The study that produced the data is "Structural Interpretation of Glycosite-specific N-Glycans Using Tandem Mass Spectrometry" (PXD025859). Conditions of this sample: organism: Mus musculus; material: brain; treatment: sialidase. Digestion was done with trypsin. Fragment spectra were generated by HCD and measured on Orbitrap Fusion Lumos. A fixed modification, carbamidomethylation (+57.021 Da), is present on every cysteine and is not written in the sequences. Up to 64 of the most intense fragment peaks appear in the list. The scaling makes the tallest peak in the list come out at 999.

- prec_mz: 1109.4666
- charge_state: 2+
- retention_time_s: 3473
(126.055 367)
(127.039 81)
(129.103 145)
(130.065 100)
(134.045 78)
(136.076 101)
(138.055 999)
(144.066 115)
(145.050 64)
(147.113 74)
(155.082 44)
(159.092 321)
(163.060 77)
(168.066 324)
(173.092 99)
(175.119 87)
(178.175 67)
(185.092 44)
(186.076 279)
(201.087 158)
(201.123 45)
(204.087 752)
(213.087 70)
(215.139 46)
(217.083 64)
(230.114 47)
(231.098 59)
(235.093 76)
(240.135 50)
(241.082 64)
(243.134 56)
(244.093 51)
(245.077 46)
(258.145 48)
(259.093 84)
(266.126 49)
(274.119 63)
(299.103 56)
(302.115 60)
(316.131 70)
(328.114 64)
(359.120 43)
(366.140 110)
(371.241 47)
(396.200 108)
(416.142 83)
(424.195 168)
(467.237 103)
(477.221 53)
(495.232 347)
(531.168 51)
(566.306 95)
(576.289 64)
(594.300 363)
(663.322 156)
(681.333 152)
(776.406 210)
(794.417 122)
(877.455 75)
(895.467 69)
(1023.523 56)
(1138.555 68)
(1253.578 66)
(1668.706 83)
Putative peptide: ASAGHAVSITQDDGGADDWETD
Estimated confidence: confident, 99%
PTMs: none
Calculated mass: 2216.9094 Da
Precursor error: +4.2 ppm
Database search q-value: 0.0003
From protein: Src substrate cortactin (Cttn, Q60598)
Protein positions: 4-25
Measured neutral mass: 2216.919 Da
Stretches of unproven order: A1-A3, G4-H5, G14-D18, W19-E20
Assigned peaks: 134.045 = y1, 235.093 = y2, 230.114 = b3, 424.195 = b5, 495.232 = b6, 594.300 = b7, 681.333 = b8, 794.417 = b9, 895.467 = b10, 1023.523 = b11, 1138.555 = b12, 1253.578 = b13, 1668.706 = b18, 217.083 = y2-H2O, 477.221 = b6-H2O, 576.289 = b7-H2O, 663.322 = b8-H2O, 776.406 = b9-H2O, 877.455 = b10-H2O, 396.200 = a5, 467.237 = a6, 566.306 = a7, 240.135 = AVS-H2O internal, 244.093 = GAD internal, 258.145 = AVS internal, 266.126 = AGH internal, 359.120 = QDD internal, 416.142 = QDDG internal, 159.092 = imm. W